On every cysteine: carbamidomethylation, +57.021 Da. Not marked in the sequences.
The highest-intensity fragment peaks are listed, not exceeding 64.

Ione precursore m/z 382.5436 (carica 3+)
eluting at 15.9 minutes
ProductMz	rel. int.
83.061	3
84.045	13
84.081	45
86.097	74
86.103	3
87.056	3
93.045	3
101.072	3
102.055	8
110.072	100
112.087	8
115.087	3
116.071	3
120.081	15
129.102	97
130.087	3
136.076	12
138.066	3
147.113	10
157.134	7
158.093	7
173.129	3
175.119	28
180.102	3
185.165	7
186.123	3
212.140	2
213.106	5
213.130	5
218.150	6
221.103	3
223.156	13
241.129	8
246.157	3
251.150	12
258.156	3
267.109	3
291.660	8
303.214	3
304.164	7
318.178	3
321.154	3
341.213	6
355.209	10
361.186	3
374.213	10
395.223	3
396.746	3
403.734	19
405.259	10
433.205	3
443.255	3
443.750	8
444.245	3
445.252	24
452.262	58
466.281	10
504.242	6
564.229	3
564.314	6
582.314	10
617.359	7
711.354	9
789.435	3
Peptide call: HLALEHAQAR
How sure: 0.99
Molecular formula: C49H80N18O14
Calculated mass: 1144.6101 Da
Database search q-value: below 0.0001
From protein: UBX domain-containing protein 4 (DPMN_058112, A0A9D4C151)
Measured neutral mass: 1144.609 Da
Order taken from the database: H1-L2, A3-L4
Peak annotations: 84.045 -> Imm-E-H2O, 86.097 -> Imm-L/I, 101.072 -> Imm-Q, 102.055 -> Imm-E, 110.072 -> Imm-H, 112.087 -> Imm-R-NH3, 158.093 -> y1-NH3, 175.119 -> y1, 223.156 -> a2, 246.157 -> y2, 251.150 -> b2, 291.660 -> y5 2+, 374.213 -> y3, 445.252 -> y4, 564.314 -> b5, 582.314 -> y5, 711.354 -> y6

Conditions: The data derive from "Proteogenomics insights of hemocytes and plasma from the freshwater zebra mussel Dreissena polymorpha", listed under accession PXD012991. The sample material stems from Dreissena polymorpha. The protease here was trypsin. MS used: Q Exactive.